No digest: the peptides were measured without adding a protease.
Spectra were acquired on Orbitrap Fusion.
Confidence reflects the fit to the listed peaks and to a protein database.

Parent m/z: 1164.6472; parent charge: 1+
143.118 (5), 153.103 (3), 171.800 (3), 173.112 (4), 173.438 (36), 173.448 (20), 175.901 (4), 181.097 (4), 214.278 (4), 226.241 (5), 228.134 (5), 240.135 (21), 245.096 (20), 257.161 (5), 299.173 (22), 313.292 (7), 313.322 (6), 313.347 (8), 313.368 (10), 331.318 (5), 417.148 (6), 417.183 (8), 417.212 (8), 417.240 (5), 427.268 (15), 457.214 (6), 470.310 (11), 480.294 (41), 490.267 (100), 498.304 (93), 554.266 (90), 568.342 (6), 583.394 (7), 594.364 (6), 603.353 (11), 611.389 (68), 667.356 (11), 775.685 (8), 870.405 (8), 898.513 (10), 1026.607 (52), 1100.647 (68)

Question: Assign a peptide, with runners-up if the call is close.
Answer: {"AVQKAIPM[Oxidation]YK": "near certain"}

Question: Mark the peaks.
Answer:
  457.214 y3
  554.266 y4
  667.356 y5
  299.173 b3
  427.268 b4
  498.304 b5
  611.389 b6
  490.267 y4-CH4SO
  603.353 y5-CH4SO
  480.294 b5-H2O
  594.364 b6-NH3
  143.118 a2
  470.310 a5
  583.394 a6
  1100.647 p-CH4SO
  228.134 internal-VQ
  245.096 internal-PM[Oxidation]
  257.161 internal-QK

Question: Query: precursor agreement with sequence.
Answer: The calculated value is m/z 1164.6445, and the resulting error is +2.3 ppm.

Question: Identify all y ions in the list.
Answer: y3, y4 and y5.

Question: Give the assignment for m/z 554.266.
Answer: It is y4 at m/z 554.266: the last 4 residues (PMYK), charge 1+.

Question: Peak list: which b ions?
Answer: b3, b4, b5 and b6.